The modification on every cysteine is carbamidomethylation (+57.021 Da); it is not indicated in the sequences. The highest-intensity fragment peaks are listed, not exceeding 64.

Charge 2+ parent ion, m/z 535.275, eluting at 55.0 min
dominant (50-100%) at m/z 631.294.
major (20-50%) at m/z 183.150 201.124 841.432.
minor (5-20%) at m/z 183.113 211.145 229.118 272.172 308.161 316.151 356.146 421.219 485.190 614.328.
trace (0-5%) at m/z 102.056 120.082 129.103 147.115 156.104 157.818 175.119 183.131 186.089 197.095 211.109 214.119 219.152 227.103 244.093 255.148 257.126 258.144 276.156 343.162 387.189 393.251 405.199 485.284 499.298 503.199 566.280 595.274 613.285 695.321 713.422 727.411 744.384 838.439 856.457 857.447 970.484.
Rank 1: EVPIPEEEK (99%)
PTMs: none; Intensity explained: 80%; Bond coverage: 6 of 8; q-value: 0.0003
Identified fragments: 102.056 [a1], 129.103 [y1-18], 147.115 [y1], 183.150 [PI-28 internal], 201.124 [a2], 211.109 [b2-18], 211.145 [PI internal], 227.103 [PE internal], 229.118 [b2], 258.144 [y2-18], 276.156 [y2], 308.161 [b3-18], 316.151 [y5^2], 356.146 [PEE internal], 387.189 [y3-18], 405.199 [y3], 421.219 [y7^2], 485.190 [PEEE internal], 566.280 [PIPEE internal], 613.285 [y5-18], 631.294 [y5], 695.321 [PIPEEE internal], 744.384 [y6], 841.432 [y7]

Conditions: Proteins were cut into peptides with trypsin. Ions fragmented via HCD.